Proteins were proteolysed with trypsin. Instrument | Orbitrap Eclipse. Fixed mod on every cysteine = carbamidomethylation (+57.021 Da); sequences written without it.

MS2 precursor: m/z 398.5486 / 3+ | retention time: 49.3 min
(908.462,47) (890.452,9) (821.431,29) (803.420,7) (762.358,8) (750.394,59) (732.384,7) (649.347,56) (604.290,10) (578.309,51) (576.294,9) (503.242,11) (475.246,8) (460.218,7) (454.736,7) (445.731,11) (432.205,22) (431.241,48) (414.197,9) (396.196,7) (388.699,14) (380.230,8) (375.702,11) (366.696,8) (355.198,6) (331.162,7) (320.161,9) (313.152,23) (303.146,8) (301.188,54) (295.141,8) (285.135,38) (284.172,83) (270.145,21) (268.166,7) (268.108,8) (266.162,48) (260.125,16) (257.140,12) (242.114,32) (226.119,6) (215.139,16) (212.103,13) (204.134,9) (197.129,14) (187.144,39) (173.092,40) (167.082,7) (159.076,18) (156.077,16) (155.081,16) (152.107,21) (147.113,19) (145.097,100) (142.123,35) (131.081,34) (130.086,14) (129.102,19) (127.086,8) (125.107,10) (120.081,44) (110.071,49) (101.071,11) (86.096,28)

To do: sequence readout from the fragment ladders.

With m/z 398.5486 and charge 3+, the precursor has a neutral mass of 1192.624 Da.

For the y series, read from the C-terminus and start from water plus a proton (19.018):
y1 147.113: +128.095 = K
y2 284.172: +137.059 = H
y3 431.241: +147.069 = F
y4 578.309: +147.068 = F
y5 649.347: +71.038 = A
y6 750.394: +101.047 = T
y7 821.431: +71.037 = A
y8 908.462: +87.031 = S
The gap from the last y ion to the whole peptide (MH+) is 285.17, which corresponds to residues not identified by this step

The steps fix <gap 285.17>SATAFFHK, where a mass stands for residues that they leave open.

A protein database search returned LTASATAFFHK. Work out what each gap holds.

285.17 Da is LTA, whose residues add up to 285.169.
Its calculated mass is 1192.624 Da, and the precursor gives 1192.624.

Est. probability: 0.99
Peak annotations:
y1	147.11
y2	284.17
y3	431.24
y4	578.31
y5	649.35
y6	750.39
y6^2	375.70
y7	821.43
y8	908.46
y8^2	454.74
b2	215.14
y1-H2O	129.10
y1-NH3	130.09
y2-H2O	266.16
y6-H2O	732.38
y6-H2O^2	366.70
y7-H2O	803.42
y8-H2O	890.45
y8-H2O^2	445.73
b2-H2O	197.13
b3-H2O	268.17
b4-H2O	355.20
a2	187.14
int. AS-CO	131.08
int. TA-CO	145.10
int. TA-H2O	155.08
int. AS	159.08
int. TA	173.09
int. TAS-H2O	242.11
int. FH-CO	257.14
int. TAS	260.13
int. FH	285.14
int. TAF	320.16
int. TASA	331.16
int. FFH	432.21
int. AFFH	503.24
L/I immonium	86.10
H immonium	110.07
F immonium	120.08